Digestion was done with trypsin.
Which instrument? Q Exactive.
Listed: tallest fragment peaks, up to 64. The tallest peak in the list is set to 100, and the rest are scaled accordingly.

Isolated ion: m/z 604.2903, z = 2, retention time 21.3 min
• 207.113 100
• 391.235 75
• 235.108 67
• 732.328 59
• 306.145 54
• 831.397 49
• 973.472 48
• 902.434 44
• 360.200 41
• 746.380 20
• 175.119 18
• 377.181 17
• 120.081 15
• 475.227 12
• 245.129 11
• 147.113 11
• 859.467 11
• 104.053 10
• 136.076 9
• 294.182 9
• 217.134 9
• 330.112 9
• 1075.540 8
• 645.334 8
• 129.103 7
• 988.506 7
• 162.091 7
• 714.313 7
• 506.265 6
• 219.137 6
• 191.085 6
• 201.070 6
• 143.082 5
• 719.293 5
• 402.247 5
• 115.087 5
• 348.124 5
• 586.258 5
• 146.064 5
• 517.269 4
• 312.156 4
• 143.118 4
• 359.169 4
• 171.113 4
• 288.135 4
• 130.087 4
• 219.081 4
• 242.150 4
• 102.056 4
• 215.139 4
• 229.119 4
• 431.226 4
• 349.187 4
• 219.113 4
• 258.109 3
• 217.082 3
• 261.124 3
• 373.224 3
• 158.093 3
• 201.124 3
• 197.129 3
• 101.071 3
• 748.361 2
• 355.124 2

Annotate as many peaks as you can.
y1 at 175.12, y3 at 360.20, y4 at 475.23, y6 at 732.33, y7 at 831.40, y8 at 902.43, y9 at 973.47, b2 at 235.11, b3 at 306.15, b4 at 377.18, y1-NH3 at 158.09, y5-NH3 at 586.26, y6-H2O at 714.31, b3-H2O at 288.14, b4-H2O at 359.17, a2 at 207.11, a4 at 349.19, int(AA-CO) at 115.09, int(AA) at 143.08, int(AV-CO) at 143.12, int(AV) at 171.11, int(VE-CO) at 201.12, int(FA) at 219.11, int(VE) at 229.12, int(AAV) at 242.15, int(EQ) at 258.11, imm(Q) at 101.07, imm(E) at 102.06, imm(F) at 120.08

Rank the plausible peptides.
SFAAVEQDGQR
P(correct): 99%